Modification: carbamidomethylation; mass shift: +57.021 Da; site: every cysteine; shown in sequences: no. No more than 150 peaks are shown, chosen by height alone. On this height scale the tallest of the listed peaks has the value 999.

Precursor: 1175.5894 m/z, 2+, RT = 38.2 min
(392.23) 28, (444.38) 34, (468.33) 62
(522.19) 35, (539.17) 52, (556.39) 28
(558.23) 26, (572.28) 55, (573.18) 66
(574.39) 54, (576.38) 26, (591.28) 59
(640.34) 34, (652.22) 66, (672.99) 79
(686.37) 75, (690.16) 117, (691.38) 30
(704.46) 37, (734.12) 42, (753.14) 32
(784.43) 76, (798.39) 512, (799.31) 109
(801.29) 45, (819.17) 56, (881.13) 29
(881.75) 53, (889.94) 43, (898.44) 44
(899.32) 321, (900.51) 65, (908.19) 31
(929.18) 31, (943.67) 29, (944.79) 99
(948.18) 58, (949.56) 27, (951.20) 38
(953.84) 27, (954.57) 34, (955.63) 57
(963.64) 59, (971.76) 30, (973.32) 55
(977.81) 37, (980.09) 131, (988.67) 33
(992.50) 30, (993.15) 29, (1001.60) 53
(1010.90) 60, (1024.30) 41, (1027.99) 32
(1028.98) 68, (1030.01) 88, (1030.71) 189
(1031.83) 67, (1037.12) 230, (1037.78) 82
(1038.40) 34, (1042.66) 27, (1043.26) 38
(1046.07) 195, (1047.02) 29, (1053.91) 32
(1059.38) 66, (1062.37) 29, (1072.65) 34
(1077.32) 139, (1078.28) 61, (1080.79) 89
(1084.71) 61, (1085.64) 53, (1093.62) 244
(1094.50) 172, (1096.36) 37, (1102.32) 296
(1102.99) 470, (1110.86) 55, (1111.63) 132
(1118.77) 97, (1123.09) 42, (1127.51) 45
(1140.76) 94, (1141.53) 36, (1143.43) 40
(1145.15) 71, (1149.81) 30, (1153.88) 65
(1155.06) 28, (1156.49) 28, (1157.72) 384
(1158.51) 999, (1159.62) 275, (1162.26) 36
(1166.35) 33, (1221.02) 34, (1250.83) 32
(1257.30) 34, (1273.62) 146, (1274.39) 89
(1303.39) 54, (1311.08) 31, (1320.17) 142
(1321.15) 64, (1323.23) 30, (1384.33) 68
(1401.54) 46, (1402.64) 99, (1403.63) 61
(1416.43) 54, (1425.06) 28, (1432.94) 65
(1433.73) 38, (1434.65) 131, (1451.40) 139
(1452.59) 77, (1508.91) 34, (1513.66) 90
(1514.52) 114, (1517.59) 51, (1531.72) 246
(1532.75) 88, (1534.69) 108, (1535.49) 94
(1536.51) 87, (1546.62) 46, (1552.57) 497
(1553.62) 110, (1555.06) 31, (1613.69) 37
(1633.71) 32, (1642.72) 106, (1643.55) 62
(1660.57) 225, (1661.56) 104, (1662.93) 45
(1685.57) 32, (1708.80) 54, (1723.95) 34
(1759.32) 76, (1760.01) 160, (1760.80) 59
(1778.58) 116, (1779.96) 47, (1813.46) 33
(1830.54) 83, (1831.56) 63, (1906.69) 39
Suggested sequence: NYNKAVEEEDKMTPEQLAIK
ID confidence: 99%
Could also be: n/a
Modifications: none | Formula: C101H164N26O36S | Calculated monoisotopic mass: 2349.1522 Da | Precursor mass error: +5.1 ppm | Taxon: Homo sapiens | Measured neutral mass: 2349.164 Da
What each peak is: y5+ 572.28, y7+ 798.39, y8+ 899.32, y10+ 1158.51, y11+ 1273.62, y12+ 1402.64, y13+ 1531.72, y14+ 1660.57, y16+ 1830.54, y17++ 980.09, y18++ 1037.12, y19++ 1118.77, b5+ 591.28, b6+ 690.16, b7+ 819.17, b8+ 948.18, b9+ 1077.32, b12+ 1451.40, b13+ 1552.57, b15+ 1778.58, b16+ 1906.69, b18++ 1046.07, b19++ 1102.99, y13-H2O+ 1513.66, y13-NH3+ 1514.52, y14-H2O+ 1642.72, b5-H2O+ 573.18, b7-H2O+ 801.29, b9-H2O+ 1059.38, b11-NH3+ 1303.39, b13-H2O+ 1534.69, y7+ isotope 799.31, y8+ isotope 900.51, b9+ isotope 1078.28, y10+ isotope 1159.62, y12+ isotope 1403.63, b12+ isotope 1452.59, y13+ isotope 1532.75, b13+ isotope 1553.62, y14+ isotope 1661.56, y16+ isotope 1831.56

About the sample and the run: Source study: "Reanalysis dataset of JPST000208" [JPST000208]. The sample originates from Homo sapiens. Experimental condition: material: cultured cells; health: colorectal cancer; mixed cell lines: SW480 (non-metastatic) and SW620 (metastatic). Digestion enzyme: trypsin. Analysis was carried out on LTQ Orbitrap Velos. Fragment tolerance: 0.5 m/z.